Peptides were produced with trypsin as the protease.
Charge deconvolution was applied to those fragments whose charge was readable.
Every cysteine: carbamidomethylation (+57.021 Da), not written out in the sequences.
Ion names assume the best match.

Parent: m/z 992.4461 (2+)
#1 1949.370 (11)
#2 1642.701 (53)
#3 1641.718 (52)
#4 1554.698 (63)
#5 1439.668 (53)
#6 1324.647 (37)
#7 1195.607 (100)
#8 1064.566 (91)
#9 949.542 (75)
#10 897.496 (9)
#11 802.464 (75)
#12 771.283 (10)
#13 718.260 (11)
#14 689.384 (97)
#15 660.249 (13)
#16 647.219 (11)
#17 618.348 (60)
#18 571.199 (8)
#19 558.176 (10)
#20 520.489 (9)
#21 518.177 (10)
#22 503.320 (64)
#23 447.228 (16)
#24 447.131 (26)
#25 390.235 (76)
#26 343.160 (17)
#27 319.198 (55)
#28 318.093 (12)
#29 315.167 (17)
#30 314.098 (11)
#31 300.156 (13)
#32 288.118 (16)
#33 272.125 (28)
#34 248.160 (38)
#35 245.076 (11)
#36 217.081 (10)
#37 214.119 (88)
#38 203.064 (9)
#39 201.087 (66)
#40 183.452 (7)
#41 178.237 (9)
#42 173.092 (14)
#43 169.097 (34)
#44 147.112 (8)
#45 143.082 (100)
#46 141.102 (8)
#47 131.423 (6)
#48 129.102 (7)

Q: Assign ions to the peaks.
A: 147.112 -> y1; 248.160 -> y2; 319.198 -> y3; 390.235 -> y4; 503.320 -> y5; 618.348 -> y6; 689.384 -> y7; 802.464 -> y8; 949.542 -> y9; 1064.566 -> y10; 1195.607 -> y11; 1324.647 -> y12; 1439.668 -> y13; 1554.698 -> y14; 1641.718 -> y15; 143.082 -> b2; 214.119 -> b3; 343.160 -> b4; 660.249 -> b7; 129.102 -> y1-H2O; 771.283 -> b8-H2O; 315.167 -> a4; 173.092 -> internal-AT; 201.087 -> internal-AE; 217.081 -> internal-ES; 245.076 -> internal-DE; 272.125 -> internal-AAE; 288.118 -> internal-AES; 300.156 -> internal-LAD; 318.093 -> internal-SDD; 447.228 -> internal-DFLA

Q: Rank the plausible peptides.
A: AAAESDDEMDFLADLAATK
Est. probability: 0.99

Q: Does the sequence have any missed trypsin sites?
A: No missed sites.

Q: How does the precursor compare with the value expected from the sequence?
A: Error -0.1 ppm vs. calculated m/z 992.4462.